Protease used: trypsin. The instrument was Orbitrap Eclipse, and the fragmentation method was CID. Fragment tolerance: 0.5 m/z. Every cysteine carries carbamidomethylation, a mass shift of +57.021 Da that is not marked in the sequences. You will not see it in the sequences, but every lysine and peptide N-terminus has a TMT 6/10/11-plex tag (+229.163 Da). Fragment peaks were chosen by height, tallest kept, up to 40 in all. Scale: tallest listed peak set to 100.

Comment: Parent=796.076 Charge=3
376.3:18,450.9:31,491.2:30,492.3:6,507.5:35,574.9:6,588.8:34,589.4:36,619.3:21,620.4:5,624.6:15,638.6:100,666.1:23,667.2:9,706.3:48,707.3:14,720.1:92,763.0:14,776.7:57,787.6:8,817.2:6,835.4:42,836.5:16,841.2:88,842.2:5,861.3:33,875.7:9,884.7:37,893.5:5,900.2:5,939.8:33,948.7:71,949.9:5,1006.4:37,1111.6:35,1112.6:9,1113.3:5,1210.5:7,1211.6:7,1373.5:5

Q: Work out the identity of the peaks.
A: b8++ (638.6); b9++ (720.1); b11++ (841.2); b13++ or y6 (948.7); b10++ (776.7); y4 (706.3); y5 (835.4); b14++ (1006.4); b12++ (884.7); b6++ (507.5); y7 (1111.6); b7++ (588.8); y12++ (861.3); b5++ (450.9); y2 (491.2); b3 (666.1); y3 (619.3); y1 (376.3); y5 isotope (836.5); y4 isotope (707.3); b12-H2O++ (875.7); b3 isotope (667.2); y7 isotope (1112.6); y8 (1210.5); y2 isotope (492.3); y9 (1373.5); b5 (900.2); y3 isotope (620.4)

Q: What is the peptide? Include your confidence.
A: CFEPHLYVYIESQDK (firm)

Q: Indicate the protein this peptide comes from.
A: Vacuolar protein sorting-associated protein 53 homolog (Vps53, Q8CCB4), residues 424 to 438.